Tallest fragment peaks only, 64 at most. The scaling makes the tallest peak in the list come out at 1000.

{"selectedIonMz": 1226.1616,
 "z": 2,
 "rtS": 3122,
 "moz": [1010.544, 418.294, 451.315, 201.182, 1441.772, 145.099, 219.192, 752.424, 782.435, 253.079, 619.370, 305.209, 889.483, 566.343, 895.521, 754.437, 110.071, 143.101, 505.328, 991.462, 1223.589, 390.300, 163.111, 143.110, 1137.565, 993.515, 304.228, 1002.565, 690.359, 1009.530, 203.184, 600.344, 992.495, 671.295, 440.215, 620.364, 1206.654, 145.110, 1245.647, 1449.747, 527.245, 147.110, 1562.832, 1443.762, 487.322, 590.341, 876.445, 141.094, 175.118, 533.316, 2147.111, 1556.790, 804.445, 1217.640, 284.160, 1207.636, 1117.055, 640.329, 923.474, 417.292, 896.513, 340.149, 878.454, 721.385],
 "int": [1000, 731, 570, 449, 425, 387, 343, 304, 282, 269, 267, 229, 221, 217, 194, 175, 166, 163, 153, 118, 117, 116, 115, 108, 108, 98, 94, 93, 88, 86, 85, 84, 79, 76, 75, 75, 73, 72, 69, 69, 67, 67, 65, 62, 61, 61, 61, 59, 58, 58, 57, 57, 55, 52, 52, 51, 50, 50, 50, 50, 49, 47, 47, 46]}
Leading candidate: [+304.2054]-LSNYLNPVDELHWDK[+304.2054]
Confidence in the match: almost certain
Calculated mass: 2450.3055 Da; Mass error: +1.3 ppm; Matched intensity: 42%; Backbone bonds with an ion: 10 of 14; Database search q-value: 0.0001; Protein: Hemocyanin subunit L2 (C7M84_018727, A0A3R7NPL9); Position in protein: 259-273; Species: Penaeus vannamei; Measured neutral mass: 2450.309 Da
Annotation:
mz,ion
110.071,imm(H)
305.209,tag ion
390.300,a1+
418.294,b1+
451.315,y1+
487.322,b2-H2O+
505.328,b2+
566.343,y2+
619.370,b3+
752.424,y3+
754.437,a4+
782.435,b4+
889.483,y4+
895.521,b5+
992.495,b14-NH3++
1002.565,y5+
1217.640,prec-NH3++
1449.747,b10+
1556.790,y10+
1562.832,b11+

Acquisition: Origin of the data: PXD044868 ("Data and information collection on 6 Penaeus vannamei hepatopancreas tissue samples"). Taxon: Penaeus vannamei. Sample details: material: hepatopancreas; treatment: white spot syndrome virus infection; time: 12 h post infection. The protease used was trypsin. Data were collected on Q Exactive HF.